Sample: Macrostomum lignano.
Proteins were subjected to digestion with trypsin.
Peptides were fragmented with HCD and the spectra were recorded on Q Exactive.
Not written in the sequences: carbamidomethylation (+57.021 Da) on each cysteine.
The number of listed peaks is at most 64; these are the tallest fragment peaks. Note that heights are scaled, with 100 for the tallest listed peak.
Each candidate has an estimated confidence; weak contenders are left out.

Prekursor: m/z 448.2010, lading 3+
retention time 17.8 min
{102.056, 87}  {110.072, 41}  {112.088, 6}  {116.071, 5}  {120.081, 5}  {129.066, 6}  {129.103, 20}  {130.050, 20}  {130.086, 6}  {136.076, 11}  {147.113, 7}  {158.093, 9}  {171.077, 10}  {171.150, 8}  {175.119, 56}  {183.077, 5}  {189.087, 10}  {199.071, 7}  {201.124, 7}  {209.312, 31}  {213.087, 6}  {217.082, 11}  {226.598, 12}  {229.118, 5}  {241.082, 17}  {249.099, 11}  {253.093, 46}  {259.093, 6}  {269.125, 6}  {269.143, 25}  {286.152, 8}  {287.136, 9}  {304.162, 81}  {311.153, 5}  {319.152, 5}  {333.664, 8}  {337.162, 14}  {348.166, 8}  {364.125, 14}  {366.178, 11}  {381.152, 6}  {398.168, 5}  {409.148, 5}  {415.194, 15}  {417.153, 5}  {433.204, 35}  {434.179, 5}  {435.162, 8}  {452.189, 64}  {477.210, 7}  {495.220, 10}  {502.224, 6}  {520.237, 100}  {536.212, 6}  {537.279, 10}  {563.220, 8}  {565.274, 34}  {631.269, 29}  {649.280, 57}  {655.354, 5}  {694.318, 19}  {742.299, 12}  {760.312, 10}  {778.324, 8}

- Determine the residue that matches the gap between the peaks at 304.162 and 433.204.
  They sit 129.042 apart, and that matches glutamate (E) (residue mass 129.043).

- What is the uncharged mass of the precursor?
  Neutral mass = 3 × (m/z − 1.00728) = 1341.581 Da.

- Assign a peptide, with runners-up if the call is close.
  AQHDLEESEER, probability 99%

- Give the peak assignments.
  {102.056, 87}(imm E)  {110.072, 41}(imm H)  {112.088, 6}(imm R-NH3)  {116.071, 5}(?)  {120.081, 5}(?)  {129.066, 6}(?)  {129.103, 20}(?)  {130.050, 20}(?)  {130.086, 6}(?)  {136.076, 11}(?)  {147.113, 7}(?)  {158.093, 9}(y1-NH3+)  {171.077, 10}(?)  {171.150, 8}(?)  {175.119, 56}(y1+)  {183.077, 5}(b2-NH3+)  {189.087, 10}(int. ES-CO)  {199.071, 7}(int. ES-H2O)  {201.124, 7}(int. DL-CO)  {209.312, 31}(?)  {213.087, 6}(?)  {217.082, 11}(int. ES)  {226.598, 12}(b4++)  {229.118, 5}(int. DL)  {241.082, 17}(int. EE-H2O)  {249.099, 11}(?)  {253.093, 46}(int. HD)  {259.093, 6}(int. EE)  {269.125, 6}(?)  {269.143, 25}(?)  {286.152, 8}(y2-H2O+)  {287.136, 9}(y2-NH3+)  {304.162, 81}(y2+)  {311.153, 5}(?)  {319.152, 5}(b3-H2O+)  {333.664, 8}(?)  {337.162, 14}(b3+)  {348.166, 8}(?)  {364.125, 14}(?)  {366.178, 11}(int. HDL)  {381.152, 6}(y6-NH3++)  {398.168, 5}(?)  {409.148, 5}(?)  {415.194, 15}(y3-H2O+)  {417.153, 5}(?)  {433.204, 35}(y3+)  {434.179, 5}(b4-H2O+)  {435.162, 8}(b4-NH3+)  {452.189, 64}(b4+)  {477.210, 7}(?)  {495.220, 10}(int. HDLE)  {502.224, 6}(y4-H2O+)  {520.237, 100}(y4+)  {536.212, 6}(?)  {537.279, 10}(a5+)  {563.220, 8}(?)  {565.274, 34}(b5+)  {631.269, 29}(y5-H2O+)  {649.280, 57}(y5+)  {655.354, 5}(?)  {694.318, 19}(b6+)  {742.299, 12}(?)  {760.312, 10}(y6-H2O+)  {778.324, 8}(y6+)

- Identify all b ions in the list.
  b3, b4, b5 and b6.

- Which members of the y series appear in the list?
  y1, y2, y3, y4, y5 and y6.